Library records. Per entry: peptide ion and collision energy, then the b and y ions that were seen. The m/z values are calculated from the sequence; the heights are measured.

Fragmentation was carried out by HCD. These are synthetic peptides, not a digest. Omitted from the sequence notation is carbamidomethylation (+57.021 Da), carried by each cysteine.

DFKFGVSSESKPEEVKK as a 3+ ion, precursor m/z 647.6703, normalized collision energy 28
147.113 24 y1
263.103 4 b2
275.208 9 y2
365.211 9 y6^2+
374.276 8 y3
391.198 10 b3
429.258 3 y7^2+
472.774 11 y8^2+
503.319 5 y4
537.295 3 y9^2+
538.266 15 b4
580.812 3 y10^2+
595.287 3 b5
606.798 2 b11^2+
624.328 17 y11^2+
632.361 3 y5
673.862 6 y12^2+
694.356 10 b6
702.372 52 y13^2+
729.414 47 y6
775.907 100 y14^2+
781.388 5 b7
784.367 6 b14^2+
833.902 5 b15^2+
839.954 31 y15^2+
857.509 3 y7
868.420 3 b8
897.949 9 b16^2+
944.541 8 y8
997.463 5 b9
1084.495 5 b10
1247.648 3 y11

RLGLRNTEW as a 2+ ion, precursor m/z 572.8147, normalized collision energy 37
205.097 100 y1
270.192 15 b2
298.703 58 b5^2+
327.214 12 b3
334.140 13 y2
355.725 35 b6^2+
440.298 39 b4
470.770 54 b8^2+
596.399 13 b5
875.437 72 y7
988.521 62 y8

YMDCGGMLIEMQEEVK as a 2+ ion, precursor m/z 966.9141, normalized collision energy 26
147.113 12 y1
375.224 9 y3
410.138 14 b3
504.266 12 y4
632.325 12 y5
763.365 16 y6
815.252 30 b7
892.408 100 y7
928.336 12 b8
1005.492 72 y8
1041.420 11 b9
1118.576 72 y9
1249.617 14 y10
1306.638 29 y11
1363.660 39 y12
1523.690 13 y13

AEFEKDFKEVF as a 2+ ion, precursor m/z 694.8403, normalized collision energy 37
166.086 61 y1
201.087 100 b2
265.155 22 y2
348.155 22 b3
456.745 3 y7^2+
477.198 8 b4
522.292 11 y4
562.767 11 b9^2+
605.293 4 b5
669.361 4 y5
720.320 26 b6
784.388 5 y6
867.388 13 b7
912.483 11 y7
995.483 6 b8
1041.525 5 y8
1124.526 8 b9

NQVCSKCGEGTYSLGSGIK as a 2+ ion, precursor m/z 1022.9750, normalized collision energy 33
147.113 9 y1
243.109 100 b2
260.197 5 y2
317.218 9 y3
342.177 53 b3
404.250 11 y4
461.272 42 y5
502.208 10 b4
574.356 18 y6
661.388 24 y7
852.390 28 y16^2+
901.924 23 y17^2+
982.520 30 y10
1168.584 35 y12
1328.615 44 y13
1456.710 8 y14
1543.742 11 y15
1703.773 10 y16

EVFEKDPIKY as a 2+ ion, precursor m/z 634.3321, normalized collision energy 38
182.081 11 y1
229.118 44 b2
310.176 100 y2
376.187 12 b3
423.260 5 y3
505.229 6 b4
520.313 38 y4
543.795 1 b9^2+
633.324 6 b5
635.340 7 y5
748.351 25 b6
763.435 11 y6
845.404 6 b7
892.477 8 y7
958.488 3 b8
1039.546 14 y8

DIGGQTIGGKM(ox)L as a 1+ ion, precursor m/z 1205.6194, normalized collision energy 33
229.118 11 b2
279.137 31 y2
286.140 7 b3
343.161 9 b4
407.232 28 y3
464.254 32 y4
471.220 20 b5
521.275 100 y5
572.267 65 b6
634.359 32 y6
685.352 21 b7
735.407 25 y7
742.373 10 b8
799.394 8 b9
863.466 3 y8
920.487 5 y9
927.489 14 b10
977.508 15 y10
1074.525 9 b11
1090.593 7 y11